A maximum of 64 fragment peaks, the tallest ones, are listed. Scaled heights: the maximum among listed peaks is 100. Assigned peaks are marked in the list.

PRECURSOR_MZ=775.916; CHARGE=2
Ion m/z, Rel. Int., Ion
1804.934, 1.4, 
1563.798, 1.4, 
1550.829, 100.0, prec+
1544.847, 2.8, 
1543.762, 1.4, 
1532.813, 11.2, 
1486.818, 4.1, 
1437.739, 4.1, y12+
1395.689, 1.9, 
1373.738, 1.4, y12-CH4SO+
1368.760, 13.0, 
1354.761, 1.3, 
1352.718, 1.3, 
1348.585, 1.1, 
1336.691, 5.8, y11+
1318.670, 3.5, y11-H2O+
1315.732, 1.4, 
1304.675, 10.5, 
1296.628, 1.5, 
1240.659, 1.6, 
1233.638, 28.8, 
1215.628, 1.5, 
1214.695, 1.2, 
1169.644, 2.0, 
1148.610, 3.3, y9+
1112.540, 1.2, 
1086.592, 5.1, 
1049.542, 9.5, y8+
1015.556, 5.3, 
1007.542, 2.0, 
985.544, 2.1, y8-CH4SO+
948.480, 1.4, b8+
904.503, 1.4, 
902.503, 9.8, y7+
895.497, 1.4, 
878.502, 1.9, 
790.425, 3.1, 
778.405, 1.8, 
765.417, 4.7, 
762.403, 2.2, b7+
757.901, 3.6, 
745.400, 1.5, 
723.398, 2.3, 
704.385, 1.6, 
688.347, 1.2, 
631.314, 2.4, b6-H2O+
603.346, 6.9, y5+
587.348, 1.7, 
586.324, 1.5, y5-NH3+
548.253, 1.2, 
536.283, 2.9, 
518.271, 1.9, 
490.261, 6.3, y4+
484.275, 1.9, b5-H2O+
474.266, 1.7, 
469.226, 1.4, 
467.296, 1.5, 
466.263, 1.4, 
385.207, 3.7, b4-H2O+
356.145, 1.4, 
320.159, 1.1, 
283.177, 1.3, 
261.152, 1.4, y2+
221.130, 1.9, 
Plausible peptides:
1) LTSTVM[Oxidation]LWLQTNK	99%
PTMs: oxidation on M6 | Chemical formula: C69H115N17O21S | Backbone bonds with an ion: 9 of 12 | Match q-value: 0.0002 | Measured neutral mass: 1549.817 Da

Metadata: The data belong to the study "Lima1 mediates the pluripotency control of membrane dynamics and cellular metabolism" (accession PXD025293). Sampled organism(s): Mus musculus. Recorded for this sample: treatment: proximity-dependent biotinylation of Lima1 interactors; extract: anti-biotin antibody enrichment of biotinylated peptides. Cleavage enzyme: trypsin. Source instrument: timsTOF Pro. The peak lists were processed by MaxQuant, which moves fragments of known charge to their 1+ m/z.